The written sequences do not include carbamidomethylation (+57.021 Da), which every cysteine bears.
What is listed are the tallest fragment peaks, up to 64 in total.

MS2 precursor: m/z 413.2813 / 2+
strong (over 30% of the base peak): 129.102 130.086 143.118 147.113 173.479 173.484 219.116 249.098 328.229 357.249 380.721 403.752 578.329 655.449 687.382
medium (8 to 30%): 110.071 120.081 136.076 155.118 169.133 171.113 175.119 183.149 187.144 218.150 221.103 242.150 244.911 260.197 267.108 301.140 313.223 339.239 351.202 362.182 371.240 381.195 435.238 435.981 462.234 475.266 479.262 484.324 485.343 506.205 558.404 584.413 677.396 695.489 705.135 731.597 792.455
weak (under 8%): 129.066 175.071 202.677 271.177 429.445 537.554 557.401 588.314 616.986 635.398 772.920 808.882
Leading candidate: GLAVKPIK (very high, 99%)
Chemical formula: C39H72N10O9
Error: -0.4 ppm
Intensity explained: 37%
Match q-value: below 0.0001
Protein: procollagen-proline 4-dioxygenase (CHLRE_03g160200v5, A8J7D3)
Residues: 199-206
Organism: Chlamydomonas reinhardtii
Order not shown by the fragments: G1-L2
Explained peaks: 129.10 -> y1-H2O, 130.09 -> y1-NH3, 143.12 -> a2, 147.11 -> y1, 171.11 -> b2, 242.15 -> b3, 260.20 -> y2, 328.23 -> y6^2+, 339.24 -> y3-H2O, 357.25 -> y3, 485.34 -> y4, 584.41 -> y5, 655.45 -> y6

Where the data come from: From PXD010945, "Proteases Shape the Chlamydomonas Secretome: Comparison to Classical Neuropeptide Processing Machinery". Species sampled: Chlamydomonas reinhardtii. Conditions of this sample: material: soluble secretome of mating gametes; extract: SDS-PAGE gel slice, tryptic digest. Digestion of the proteins employed trypsin. Mass spectrometer: Orbitrap Fusion. Fragmentation method: HCD.